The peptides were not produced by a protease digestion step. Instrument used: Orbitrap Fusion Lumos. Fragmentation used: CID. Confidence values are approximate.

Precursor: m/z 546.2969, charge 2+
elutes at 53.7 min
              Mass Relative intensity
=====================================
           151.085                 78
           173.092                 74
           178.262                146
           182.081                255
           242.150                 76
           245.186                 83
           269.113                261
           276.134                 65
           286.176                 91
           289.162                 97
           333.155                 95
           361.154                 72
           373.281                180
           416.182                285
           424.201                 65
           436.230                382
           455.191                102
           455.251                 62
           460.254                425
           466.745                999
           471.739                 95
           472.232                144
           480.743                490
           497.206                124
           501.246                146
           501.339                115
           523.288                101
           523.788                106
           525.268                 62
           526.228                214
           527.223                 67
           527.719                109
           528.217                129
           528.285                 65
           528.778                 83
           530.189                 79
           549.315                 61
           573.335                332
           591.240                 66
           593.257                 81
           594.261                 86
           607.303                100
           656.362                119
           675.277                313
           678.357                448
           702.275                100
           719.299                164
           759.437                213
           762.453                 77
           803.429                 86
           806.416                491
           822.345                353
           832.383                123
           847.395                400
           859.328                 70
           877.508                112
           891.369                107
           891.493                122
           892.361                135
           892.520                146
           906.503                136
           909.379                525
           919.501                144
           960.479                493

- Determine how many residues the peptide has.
  Peptide length = 9 residues.

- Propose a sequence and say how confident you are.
  1. TAIQEIFNR [firm]

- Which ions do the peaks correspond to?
  173.092 b2
286.176 b3
289.162 y2
436.230 y3
460.254 y7++
525.268 b5-H2O
549.315 y4
656.362 b6
678.357 y5
803.429 b7
806.416 y6
919.501 y7
Probable second peptide in the scan: NVM[+15.9949]GEQFSY [z=2] - y1 182.081, y2 269.113, b3 361.154, y3 416.182, b6 675.277, b7 822.345, b8 909.379